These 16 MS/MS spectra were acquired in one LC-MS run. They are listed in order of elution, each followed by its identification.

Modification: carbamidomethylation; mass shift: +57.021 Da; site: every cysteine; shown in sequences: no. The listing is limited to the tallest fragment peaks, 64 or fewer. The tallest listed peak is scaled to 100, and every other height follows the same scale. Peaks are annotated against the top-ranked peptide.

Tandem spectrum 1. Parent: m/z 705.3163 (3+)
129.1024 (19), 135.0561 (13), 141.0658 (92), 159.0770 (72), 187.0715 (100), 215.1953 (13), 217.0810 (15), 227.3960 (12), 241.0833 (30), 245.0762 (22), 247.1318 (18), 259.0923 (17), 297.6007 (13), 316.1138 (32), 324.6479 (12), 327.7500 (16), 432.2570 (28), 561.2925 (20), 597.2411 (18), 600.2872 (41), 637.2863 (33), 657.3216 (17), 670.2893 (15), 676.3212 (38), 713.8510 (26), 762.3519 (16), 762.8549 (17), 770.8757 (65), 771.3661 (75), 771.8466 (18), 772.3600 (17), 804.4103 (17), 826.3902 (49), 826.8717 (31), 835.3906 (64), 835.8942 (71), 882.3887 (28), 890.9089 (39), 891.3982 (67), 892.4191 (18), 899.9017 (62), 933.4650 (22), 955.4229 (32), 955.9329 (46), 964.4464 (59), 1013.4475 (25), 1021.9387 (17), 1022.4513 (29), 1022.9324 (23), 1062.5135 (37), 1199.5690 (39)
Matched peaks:
m/z 129.1024: y1-H2O
m/z 159.0770: a2
m/z 187.0715: b2
m/z 217.0810: internal DE-CO
m/z 241.0833: internal EE-H2O
m/z 245.0762: internal DE
m/z 259.0923: internal EE
m/z 316.1138: b3
m/z 432.2570: y3
m/z 561.2925: y4
m/z 600.2872: y9²⁺
m/z 676.3212: y5
m/z 713.8510: y11²⁺
m/z 762.3519: y12-NH3²⁺
m/z 762.8549: y12-NH3²⁺ isotope
m/z 770.8757: y12²⁺
m/z 804.4103: y6
m/z 826.3902: y13-H2O²⁺
m/z 826.8717: y13-NH3²⁺
m/z 835.3906: y13²⁺
m/z 835.8942: y13²⁺ isotope
m/z 890.9089: y14-H2O²⁺
m/z 891.3982: y14-NH3²⁺
m/z 899.9017: y14²⁺
m/z 933.4650: y7
m/z 955.4229: y15-H2O²⁺
m/z 955.9329: y15-NH3²⁺
m/z 964.4464: y15²⁺
m/z 1013.4475: y16-NH3²⁺
m/z 1021.9387: y16²⁺
m/z 1062.5135: y8
m/z 1199.5690: y9
Suggested sequence: ADEEENNLHEEKDEERK
Est. probability: 99%
Precursor mass error: +3.5 ppm; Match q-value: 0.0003

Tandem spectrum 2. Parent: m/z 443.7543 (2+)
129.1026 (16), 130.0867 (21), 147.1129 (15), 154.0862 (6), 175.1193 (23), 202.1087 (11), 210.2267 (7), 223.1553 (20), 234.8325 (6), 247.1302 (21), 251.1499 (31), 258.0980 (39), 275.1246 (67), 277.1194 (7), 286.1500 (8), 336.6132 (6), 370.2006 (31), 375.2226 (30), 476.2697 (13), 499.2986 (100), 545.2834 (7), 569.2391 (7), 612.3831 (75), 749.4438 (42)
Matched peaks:
m/z 175.1193: y1
m/z 223.1553: internal HL-CO
m/z 247.1302: a2
m/z 251.1499: internal HL
m/z 275.1246: b2
m/z 286.1500: y2-NH3
m/z 370.2006: b3-H2O
m/z 375.2226: y6²⁺
m/z 499.2986: y4
m/z 612.3831: y5
m/z 749.4438: y6
Suggested sequence: HHLPVQR
Est. probability: 98%
Precursor mass error: +0.8 ppm; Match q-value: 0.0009

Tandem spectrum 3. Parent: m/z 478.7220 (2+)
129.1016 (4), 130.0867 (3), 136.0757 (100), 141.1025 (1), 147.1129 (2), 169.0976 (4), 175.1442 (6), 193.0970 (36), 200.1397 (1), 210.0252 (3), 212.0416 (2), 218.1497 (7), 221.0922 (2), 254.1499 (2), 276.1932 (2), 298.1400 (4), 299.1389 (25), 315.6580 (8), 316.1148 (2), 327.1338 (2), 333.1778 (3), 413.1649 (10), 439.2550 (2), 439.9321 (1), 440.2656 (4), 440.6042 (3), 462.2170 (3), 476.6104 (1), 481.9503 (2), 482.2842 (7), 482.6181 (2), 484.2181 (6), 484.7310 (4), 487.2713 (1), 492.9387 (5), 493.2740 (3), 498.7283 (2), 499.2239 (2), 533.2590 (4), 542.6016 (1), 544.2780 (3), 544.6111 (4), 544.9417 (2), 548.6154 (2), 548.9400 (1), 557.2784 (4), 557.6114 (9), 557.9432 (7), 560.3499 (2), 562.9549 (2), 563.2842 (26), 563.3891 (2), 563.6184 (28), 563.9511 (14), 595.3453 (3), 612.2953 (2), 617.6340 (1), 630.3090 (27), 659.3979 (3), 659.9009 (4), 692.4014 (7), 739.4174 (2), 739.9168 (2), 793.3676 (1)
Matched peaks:
m/z 129.1016: y1-H2O
m/z 130.0867: y1-NH3
m/z 136.0757: immonium Y
m/z 141.1025: internal PA-CO
m/z 147.1129: y1
m/z 169.0976: internal PA
m/z 200.1397: y2-H2O
m/z 218.1497: y2
m/z 298.1400: internal PAE
m/z 299.1389: a2
m/z 315.6580: y6²⁺
m/z 316.1148: internal AED
m/z 327.1338: b2
m/z 333.1778: y3
m/z 413.1649: internal PAED
m/z 462.2170: y4
m/z 533.2590: y5
m/z 612.2953: y6-H2O
m/z 630.3090: y6
m/z 793.3676: y7
Suggested sequence: YYPAEDAK
Est. probability: 99%
Precursor mass error: +0.8 ppm; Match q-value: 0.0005

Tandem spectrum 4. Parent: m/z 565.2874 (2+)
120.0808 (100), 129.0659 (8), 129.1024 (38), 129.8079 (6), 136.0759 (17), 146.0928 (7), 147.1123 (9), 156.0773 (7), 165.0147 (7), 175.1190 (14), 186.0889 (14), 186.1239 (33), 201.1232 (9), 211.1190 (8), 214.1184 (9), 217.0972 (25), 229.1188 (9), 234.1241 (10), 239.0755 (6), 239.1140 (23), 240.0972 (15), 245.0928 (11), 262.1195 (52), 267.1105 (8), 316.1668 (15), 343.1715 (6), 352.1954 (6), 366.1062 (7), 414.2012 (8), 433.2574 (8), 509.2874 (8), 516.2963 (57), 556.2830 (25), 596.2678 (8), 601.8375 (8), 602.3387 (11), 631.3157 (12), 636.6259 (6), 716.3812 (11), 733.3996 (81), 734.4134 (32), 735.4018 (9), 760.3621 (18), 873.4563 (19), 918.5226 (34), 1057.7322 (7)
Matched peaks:
m/z 175.1190: y1
m/z 239.1140: b2-H2O
m/z 240.0972: b2-NH3
m/z 316.1668: y5²⁺
m/z 352.1954: b3-H2O
m/z 516.2963: y4
m/z 556.2830: precursor-H2O²⁺
m/z 596.2678: b5-H2O
m/z 631.3157: y5
m/z 760.3621: y6
m/z 873.4563: y7
Suggested sequence: QQIEDPIMR
Est. probability: 99%
Precursor mass error: +0.4 ppm; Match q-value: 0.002

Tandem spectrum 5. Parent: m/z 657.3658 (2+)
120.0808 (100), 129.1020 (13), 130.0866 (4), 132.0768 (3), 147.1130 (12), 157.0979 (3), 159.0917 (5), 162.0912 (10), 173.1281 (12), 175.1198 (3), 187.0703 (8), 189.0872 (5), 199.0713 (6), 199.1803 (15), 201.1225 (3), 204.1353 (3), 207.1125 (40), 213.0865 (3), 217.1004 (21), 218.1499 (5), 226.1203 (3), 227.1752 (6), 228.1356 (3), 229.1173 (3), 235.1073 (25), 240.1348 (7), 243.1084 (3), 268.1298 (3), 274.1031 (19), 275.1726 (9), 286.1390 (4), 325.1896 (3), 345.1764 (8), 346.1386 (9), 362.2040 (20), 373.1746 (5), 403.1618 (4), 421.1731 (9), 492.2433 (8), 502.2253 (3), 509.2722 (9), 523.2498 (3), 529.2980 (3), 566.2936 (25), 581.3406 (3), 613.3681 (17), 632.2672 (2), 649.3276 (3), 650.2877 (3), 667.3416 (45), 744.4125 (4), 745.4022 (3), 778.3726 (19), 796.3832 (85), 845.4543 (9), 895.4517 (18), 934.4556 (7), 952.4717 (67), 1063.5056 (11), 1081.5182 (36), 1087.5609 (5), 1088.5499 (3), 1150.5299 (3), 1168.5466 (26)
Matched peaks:
m/z 129.1020: y1-H2O
m/z 130.0866: y1-NH3
m/z 147.1130: y1
m/z 199.1803: a2
m/z 201.1225: y2-NH3
m/z 218.1499: y2
m/z 227.1752: b2
m/z 613.3681: y6
m/z 744.4125: y7
m/z 845.4543: y8
m/z 1087.5609: y10
Suggested sequence: ILNQTMPQVAAK
Est. probability: 90%
Precursor mass error: -0.2 ppm; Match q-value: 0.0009

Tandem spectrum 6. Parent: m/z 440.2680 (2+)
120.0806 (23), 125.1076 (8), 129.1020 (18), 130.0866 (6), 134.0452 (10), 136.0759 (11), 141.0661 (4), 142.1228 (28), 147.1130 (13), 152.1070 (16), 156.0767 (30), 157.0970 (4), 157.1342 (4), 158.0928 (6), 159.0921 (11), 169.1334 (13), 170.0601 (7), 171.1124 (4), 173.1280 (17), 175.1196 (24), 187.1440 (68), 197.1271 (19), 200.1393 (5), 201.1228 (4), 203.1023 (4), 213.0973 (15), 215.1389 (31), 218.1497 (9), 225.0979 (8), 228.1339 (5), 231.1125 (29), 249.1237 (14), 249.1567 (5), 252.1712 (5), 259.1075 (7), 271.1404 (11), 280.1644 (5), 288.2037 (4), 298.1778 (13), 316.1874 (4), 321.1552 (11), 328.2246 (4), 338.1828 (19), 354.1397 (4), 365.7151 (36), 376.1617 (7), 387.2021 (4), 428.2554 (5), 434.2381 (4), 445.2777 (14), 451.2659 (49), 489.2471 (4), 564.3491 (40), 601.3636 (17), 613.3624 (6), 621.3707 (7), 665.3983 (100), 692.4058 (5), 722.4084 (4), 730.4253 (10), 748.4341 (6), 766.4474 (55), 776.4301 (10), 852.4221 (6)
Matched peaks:
m/z 136.0759: immonium Y
m/z 158.0928: y1-NH3
m/z 175.1196: y1
m/z 187.1440: a2
m/z 197.1271: b2-H2O
m/z 203.1023: internal TT
m/z 215.1389: b2
m/z 298.1778: b3-H2O
m/z 316.1874: b3
m/z 321.1552: y2-NH3
m/z 328.2246: internal TLI
m/z 338.1828: y2
m/z 434.2381: y3-NH3
m/z 451.2659: y3
m/z 564.3491: y4
m/z 665.3983: y5
m/z 748.4341: y6-H2O
m/z 766.4474: y6
Suggested sequence: LTTLIYR
Est. probability: 99%
Precursor mass error: -1.3 ppm; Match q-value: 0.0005

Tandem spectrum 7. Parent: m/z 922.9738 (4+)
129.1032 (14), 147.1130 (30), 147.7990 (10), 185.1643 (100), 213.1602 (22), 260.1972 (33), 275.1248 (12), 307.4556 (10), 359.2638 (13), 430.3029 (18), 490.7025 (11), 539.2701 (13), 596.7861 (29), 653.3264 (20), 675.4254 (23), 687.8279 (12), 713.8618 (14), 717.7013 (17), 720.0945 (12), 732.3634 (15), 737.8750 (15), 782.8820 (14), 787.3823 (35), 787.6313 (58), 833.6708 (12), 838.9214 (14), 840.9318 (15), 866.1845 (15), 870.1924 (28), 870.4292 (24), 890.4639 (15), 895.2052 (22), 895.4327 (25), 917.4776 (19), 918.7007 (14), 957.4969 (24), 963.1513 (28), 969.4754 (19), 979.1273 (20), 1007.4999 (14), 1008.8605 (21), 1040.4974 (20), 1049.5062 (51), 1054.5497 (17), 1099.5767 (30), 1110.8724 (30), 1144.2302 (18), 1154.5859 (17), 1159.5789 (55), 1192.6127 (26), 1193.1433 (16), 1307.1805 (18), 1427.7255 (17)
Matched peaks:
m/z 129.1032: y1-H2O
m/z 147.1130: y1
m/z 185.1643: a2
m/z 213.1602: b2
m/z 260.1972: y2
m/z 275.1248: internal HH
m/z 359.2638: y3
m/z 430.3029: y4
m/z 539.2701: b9²⁺
m/z 596.7861: b10²⁺
m/z 653.3264: b11²⁺
m/z 687.8279: b12-H2O²⁺
m/z 713.8618: y12²⁺
m/z 838.9214: y14²⁺
m/z 957.4969: b17²⁺
m/z 1049.5062: b27³⁺
m/z 1099.5767: y19²⁺
m/z 1110.8724: b29³⁺
m/z 1159.5789: y30³⁺
m/z 1192.6127: y21²⁺
Suggested sequence: IVSTQHHHHDLSVATLHVHINHDDCLEIAVLK
Est. probability: 90%
Precursor mass error: -0.8 ppm; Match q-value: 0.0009

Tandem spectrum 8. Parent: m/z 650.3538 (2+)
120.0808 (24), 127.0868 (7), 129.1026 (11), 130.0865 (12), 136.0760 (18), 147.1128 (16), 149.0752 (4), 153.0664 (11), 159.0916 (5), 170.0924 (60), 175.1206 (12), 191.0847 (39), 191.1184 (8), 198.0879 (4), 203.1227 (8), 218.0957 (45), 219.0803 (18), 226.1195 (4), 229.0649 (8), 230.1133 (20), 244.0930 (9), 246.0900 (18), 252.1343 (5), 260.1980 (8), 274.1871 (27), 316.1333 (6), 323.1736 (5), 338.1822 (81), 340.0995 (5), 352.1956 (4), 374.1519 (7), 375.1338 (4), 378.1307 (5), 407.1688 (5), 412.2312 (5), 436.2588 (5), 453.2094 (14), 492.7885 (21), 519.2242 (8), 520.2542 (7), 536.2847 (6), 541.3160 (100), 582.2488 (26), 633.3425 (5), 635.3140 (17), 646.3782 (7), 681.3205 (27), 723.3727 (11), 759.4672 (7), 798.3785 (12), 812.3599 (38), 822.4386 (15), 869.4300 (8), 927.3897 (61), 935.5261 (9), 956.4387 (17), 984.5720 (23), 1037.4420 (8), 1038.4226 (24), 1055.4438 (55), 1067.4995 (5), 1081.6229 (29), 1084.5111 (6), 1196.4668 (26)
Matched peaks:
m/z 129.1026: y1-H2O
m/z 130.0865: y1-NH3
m/z 147.1128: y1
m/z 191.0847: a2
m/z 219.0803: b2
m/z 252.1343: b3-CH4SO
m/z 260.1980: y2
m/z 316.1333: b3
m/z 323.1736: internal PPQ
m/z 436.2588: internal PPQI
m/z 492.7885: y9²⁺
m/z 541.3160: y10²⁺
m/z 646.3782: y6
m/z 759.4672: y7
m/z 984.5720: y9
m/z 1081.6229: y10
Suggested sequence: M[Oxidation]APPQISAEVLK
Est. probability: 99%
Precursor mass error: +2.0 ppm; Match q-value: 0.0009
Further peaks fit a co-eluting peptide: NMQDMVEDYR [z=2] - y1 175.1206, b2 246.0900, y2 338.1822, b3 374.1519, y3 453.2094, y4 582.2488, y5 681.3205, y6 812.3599, y7 927.3897, y8 1055.4438

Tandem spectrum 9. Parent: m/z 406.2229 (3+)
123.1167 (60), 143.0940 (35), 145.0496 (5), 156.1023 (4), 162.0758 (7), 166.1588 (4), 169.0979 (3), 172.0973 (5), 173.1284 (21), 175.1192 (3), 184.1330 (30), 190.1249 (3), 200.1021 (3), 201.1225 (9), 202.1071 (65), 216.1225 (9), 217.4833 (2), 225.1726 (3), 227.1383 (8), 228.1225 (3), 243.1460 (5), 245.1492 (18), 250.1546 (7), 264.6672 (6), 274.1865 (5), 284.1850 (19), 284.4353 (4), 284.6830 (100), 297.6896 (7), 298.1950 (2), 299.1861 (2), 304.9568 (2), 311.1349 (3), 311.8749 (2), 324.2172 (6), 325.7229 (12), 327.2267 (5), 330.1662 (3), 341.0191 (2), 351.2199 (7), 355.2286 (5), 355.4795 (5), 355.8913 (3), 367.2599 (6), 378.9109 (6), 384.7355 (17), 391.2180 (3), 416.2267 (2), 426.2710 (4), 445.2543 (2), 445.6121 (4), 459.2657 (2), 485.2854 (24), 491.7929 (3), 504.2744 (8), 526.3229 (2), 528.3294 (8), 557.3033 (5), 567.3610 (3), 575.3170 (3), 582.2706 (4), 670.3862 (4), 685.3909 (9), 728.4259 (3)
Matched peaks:
m/z 173.1284: a2
m/z 175.1192: y1
m/z 201.1225: b2
m/z 274.1865: y2
m/z 330.1662: b3
m/z 504.2744: y4
m/z 557.3033: y5-H2O
m/z 575.3170: y5
m/z 670.3862: y6-H2O
Suggested sequence: SLEAQLATEVR
Est. probability: 90%
Precursor mass error: +0.8 ppm; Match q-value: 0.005

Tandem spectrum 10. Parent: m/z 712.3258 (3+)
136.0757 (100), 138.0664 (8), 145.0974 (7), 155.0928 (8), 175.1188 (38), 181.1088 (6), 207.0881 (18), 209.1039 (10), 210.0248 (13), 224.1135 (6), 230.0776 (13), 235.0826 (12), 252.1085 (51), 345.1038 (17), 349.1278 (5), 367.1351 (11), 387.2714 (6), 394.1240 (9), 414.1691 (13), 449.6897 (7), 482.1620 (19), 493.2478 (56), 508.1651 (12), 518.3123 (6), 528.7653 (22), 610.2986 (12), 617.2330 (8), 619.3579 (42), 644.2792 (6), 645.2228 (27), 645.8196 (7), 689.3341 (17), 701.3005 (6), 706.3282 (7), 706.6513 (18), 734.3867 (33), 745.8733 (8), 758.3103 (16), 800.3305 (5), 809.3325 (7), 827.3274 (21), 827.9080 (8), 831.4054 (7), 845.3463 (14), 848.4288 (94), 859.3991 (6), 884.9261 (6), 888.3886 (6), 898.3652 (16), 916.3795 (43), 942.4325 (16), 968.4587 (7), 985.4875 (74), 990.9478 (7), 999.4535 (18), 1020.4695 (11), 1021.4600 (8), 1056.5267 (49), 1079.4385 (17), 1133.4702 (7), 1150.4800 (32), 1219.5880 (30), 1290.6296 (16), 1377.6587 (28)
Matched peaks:
m/z 136.0757: immonium Y
m/z 175.1188: y1
m/z 181.1088: internal AH-CO
m/z 209.1039: internal AH
m/z 224.1135: a2
m/z 230.0776: internal ND
m/z 235.0826: b2-NH3
m/z 252.1085: b2
m/z 345.1038: internal NDD
m/z 349.1278: b3-H2O
m/z 367.1351: b3
m/z 387.2714: y3
m/z 394.1240: internal DDY
m/z 414.1691: b7-H2O²⁺
m/z 449.6897: b8-H2O²⁺
m/z 482.1620: b4
m/z 493.2478: y8²⁺
m/z 508.1651: internal NDDY
m/z 518.3123: y4
m/z 528.7653: y9²⁺
m/z 610.2986: y10²⁺
m/z 617.2330: a5
m/z 619.3579: y5
m/z 644.2792: b11²⁺
m/z 645.2228: b5
m/z 645.8196: y11²⁺
m/z 689.3341: y12²⁺
m/z 701.3005: b12²⁺
m/z 706.3282: precursor-H2O³⁺
m/z 706.6513: precursor-NH3³⁺
m/z 734.3867: y6
m/z 745.8733: y13²⁺
m/z 758.3103: b6
m/z 800.3305: b14-H2O²⁺
m/z 809.3325: b14²⁺
m/z 827.3274: b7-H2O
m/z 831.4054: y7-NH3
m/z 845.3463: b7
m/z 848.4288: y7
m/z 884.9261: y15²⁺
m/z 888.3886: a8
m/z 898.3652: b8-H2O
m/z 916.3795: b8
m/z 942.4325: y16²⁺
m/z 968.4587: y8-NH3
m/z 985.4875: y8
m/z 990.9478: y17-NH3²⁺
m/z 999.4535: y17²⁺
m/z 1056.5267: y9
m/z 1079.4385: b9
m/z 1150.4800: b10
m/z 1219.5880: y10
m/z 1290.6296: y11
m/z 1377.6587: y12
Suggested sequence: HNDDYLSAYAHNDTMLVR
Est. probability: 99%
Precursor mass error: +0.8 ppm; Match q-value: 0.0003

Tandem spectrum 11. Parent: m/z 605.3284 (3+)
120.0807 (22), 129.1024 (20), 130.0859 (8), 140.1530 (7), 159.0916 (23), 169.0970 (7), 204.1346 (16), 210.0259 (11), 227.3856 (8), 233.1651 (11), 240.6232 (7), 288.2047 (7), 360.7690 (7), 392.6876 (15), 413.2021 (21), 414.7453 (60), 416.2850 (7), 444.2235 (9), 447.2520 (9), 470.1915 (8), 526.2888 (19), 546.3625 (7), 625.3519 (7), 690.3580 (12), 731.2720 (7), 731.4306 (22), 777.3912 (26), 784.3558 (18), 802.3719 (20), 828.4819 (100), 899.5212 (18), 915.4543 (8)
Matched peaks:
m/z 129.1024: y1-H2O
m/z 130.0859: y1-NH3
m/z 159.0916: immonium W
m/z 169.0970: internal AP
m/z 204.1346: y2
m/z 392.6876: b7-H2O²⁺
m/z 413.2021: internal PSLD
m/z 414.7453: y8²⁺
m/z 416.2850: y4
m/z 444.2235: b3
m/z 526.2888: internal PSLDL
m/z 625.3519: internal PSLDLV
m/z 731.4306: y7
m/z 784.3558: b7-H2O
m/z 802.3719: b7
m/z 828.4819: y8
m/z 899.5212: y9
m/z 915.4543: b8
Suggested sequence: WKEGEATLAPSLDLVGK
Est. probability: 90%
Precursor mass error: +0.7 ppm; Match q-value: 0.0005

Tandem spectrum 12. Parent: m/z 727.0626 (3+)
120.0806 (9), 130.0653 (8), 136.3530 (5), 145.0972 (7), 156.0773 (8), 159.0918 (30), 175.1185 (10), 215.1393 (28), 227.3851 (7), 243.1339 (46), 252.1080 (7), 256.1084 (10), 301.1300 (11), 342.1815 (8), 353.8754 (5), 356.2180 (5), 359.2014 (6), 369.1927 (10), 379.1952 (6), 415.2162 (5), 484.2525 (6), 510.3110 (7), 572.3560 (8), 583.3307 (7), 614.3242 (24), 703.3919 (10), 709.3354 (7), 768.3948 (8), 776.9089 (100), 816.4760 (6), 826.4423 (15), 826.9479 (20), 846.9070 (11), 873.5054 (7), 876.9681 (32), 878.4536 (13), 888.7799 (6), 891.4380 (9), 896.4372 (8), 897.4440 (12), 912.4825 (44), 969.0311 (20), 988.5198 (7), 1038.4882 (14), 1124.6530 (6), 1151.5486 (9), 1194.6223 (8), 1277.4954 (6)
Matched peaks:
m/z 175.1185: y1
m/z 215.1393: a2
m/z 243.1339: b2
m/z 342.1815: y3-NH3
m/z 356.2180: b3
m/z 359.2014: y3
m/z 415.2162: internal EIAT
m/z 614.3242: y12²⁺
m/z 768.3948: y15-NH3²⁺
m/z 776.9089: y15²⁺
m/z 826.4423: y16²⁺
m/z 826.9479: y16²⁺ isotope
m/z 876.9681: y17²⁺
m/z 912.4825: y18²⁺
m/z 969.0311: y19²⁺
Suggested sequence: LEIATVPLDSGARPTLGEPSR
Est. probability: 90%
Precursor mass error: +0.7 ppm; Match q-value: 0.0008

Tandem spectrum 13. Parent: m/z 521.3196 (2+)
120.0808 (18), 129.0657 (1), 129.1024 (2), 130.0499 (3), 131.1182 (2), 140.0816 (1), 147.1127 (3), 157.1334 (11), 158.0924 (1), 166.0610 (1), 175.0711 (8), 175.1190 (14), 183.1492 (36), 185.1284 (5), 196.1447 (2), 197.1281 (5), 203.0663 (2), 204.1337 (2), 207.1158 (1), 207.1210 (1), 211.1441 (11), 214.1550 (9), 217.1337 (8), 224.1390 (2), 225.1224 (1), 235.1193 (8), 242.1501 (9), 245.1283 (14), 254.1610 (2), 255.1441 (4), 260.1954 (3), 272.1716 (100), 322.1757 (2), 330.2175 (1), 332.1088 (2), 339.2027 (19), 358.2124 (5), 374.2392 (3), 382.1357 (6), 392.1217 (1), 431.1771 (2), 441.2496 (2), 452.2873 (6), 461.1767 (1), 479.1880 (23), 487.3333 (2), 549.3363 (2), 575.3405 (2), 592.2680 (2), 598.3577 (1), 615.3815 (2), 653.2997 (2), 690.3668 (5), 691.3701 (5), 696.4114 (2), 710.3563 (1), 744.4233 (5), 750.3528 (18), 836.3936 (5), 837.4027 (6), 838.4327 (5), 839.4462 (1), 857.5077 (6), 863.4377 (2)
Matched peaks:
m/z 129.1024: y1-H2O
m/z 147.1127: y1
m/z 157.1334: a2
m/z 185.1284: b2
m/z 204.1337: y2
m/z 374.2392: y4
m/z 598.3577: y6-NH3
m/z 615.3815: y6
m/z 744.4233: y7
m/z 857.5077: y8
Suggested sequence: ALLEQLGLGK
Est. probability: 90%
Precursor mass error: +1.6 ppm; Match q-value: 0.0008

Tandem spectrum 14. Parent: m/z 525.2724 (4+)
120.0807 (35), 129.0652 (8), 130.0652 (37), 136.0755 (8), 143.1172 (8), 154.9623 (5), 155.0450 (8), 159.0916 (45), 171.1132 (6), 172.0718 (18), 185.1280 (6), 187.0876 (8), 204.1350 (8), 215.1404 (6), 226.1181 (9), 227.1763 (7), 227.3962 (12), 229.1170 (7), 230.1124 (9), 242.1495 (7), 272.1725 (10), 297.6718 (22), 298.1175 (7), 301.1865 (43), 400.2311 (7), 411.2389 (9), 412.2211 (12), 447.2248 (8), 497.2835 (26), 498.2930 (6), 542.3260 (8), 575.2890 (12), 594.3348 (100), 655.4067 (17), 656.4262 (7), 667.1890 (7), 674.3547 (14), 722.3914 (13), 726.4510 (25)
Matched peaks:
m/z 120.0807: immonium F
m/z 143.1172: internal GL-CO
m/z 159.0916: immonium W
m/z 171.1132: internal GL
m/z 187.0876: b2-H2O
m/z 215.1404: internal LT
m/z 226.1181: internal QP
m/z 230.1124: internal TQ
m/z 272.1725: y2
m/z 297.6718: y5²⁺
m/z 400.2311: y3
m/z 447.2248: b4
m/z 497.2835: y4
m/z 575.2890: b5
m/z 594.3348: y5
m/z 674.3547: b6
m/z 722.3914: y6
Suggested sequence: FGLEQVLTQSSWQPPQPR
Est. probability: 90%
Precursor mass error: -1.8 ppm; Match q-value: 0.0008

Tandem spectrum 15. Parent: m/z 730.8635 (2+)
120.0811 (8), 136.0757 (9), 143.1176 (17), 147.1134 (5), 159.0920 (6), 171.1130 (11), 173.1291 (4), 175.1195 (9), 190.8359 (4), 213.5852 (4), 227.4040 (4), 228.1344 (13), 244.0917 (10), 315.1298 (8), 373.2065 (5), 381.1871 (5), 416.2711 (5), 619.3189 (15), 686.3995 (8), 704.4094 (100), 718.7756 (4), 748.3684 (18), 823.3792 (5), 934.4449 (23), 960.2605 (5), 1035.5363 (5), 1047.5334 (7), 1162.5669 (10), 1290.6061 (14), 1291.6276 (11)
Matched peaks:
m/z 143.1176: a2
m/z 159.0920: immonium W
m/z 171.1130: b2
m/z 175.1195: y1
m/z 228.1344: b3
m/z 244.0917: internal GAD
m/z 315.1298: internal AGAD
m/z 619.3189: y5
m/z 748.3684: y6
m/z 934.4449: y7
m/z 1047.5334: y8
m/z 1162.5669: y9
m/z 1290.6061: y11
Suggested sequence: VAGADLWEELMAR
Est. probability: 99%
Precursor mass error: -0.3 ppm; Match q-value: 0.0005

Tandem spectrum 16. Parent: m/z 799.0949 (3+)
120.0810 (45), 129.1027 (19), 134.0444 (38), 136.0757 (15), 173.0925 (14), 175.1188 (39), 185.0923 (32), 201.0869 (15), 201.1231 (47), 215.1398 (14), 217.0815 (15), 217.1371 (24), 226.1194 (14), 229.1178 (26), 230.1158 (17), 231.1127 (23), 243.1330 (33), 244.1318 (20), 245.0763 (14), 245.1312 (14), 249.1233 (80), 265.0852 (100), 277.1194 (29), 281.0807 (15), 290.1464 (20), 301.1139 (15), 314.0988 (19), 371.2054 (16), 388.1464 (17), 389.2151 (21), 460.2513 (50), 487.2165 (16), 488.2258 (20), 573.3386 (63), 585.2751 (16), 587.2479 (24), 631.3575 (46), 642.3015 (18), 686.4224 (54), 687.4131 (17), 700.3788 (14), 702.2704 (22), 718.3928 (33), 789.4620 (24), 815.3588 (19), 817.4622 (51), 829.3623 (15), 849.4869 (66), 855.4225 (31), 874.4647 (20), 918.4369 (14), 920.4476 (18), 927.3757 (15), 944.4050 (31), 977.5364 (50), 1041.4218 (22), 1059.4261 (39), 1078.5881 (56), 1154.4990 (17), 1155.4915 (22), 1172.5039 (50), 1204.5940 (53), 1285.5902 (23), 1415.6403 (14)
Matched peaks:
m/z 120.0810: b2-NH3²⁺
m/z 136.0757: immonium Y
m/z 175.1188: y1
m/z 201.1231: internal IS
m/z 215.1398: internal LT
m/z 226.1194: internal SVG-H2O
m/z 229.1178: internal DL
m/z 230.1158: internal TQ
m/z 244.1318: internal SVG
m/z 290.1464: y2
m/z 371.2054: b3
m/z 388.1464: internal GTND
m/z 389.2151: y3
m/z 460.2513: y4
m/z 573.3386: y5
m/z 631.3575: b5
m/z 686.4224: y6
m/z 700.3788: b6-H2O
m/z 718.3928: b6
m/z 789.4620: a7
m/z 817.4622: b7
m/z 849.4869: y7
m/z 855.4225: b15²⁺
m/z 874.4647: b8
m/z 977.5364: y8
m/z 1078.5881: y9
m/z 1204.5940: b11
Suggested sequence: RVDFISVGTNDLTQYILAVDR
Est. probability: 99%
Precursor mass error: +3.6 ppm; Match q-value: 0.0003

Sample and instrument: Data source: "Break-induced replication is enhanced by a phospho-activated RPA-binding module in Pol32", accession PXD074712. Species listed for the study: Escherichia coli and Saccharomyces cerevisiae. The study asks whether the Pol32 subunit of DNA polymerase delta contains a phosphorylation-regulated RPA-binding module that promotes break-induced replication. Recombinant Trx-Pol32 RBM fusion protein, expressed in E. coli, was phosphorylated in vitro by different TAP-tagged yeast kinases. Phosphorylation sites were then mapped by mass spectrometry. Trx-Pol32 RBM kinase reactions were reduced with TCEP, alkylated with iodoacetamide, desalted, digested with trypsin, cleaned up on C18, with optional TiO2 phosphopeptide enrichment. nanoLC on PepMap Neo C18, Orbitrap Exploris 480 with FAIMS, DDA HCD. Recorded for this sample: material: recombinant Trx-Pol32 RBM (aa 248-264) fusion protein expressed in E. coli; treatment: in vitro kinase reaction with TAP-tagged Cdc7. The protein sample was treated with trypsin for digestion. Fragmentation was carried out by HCD, with Orbitrap Exploris 480 as the instrument.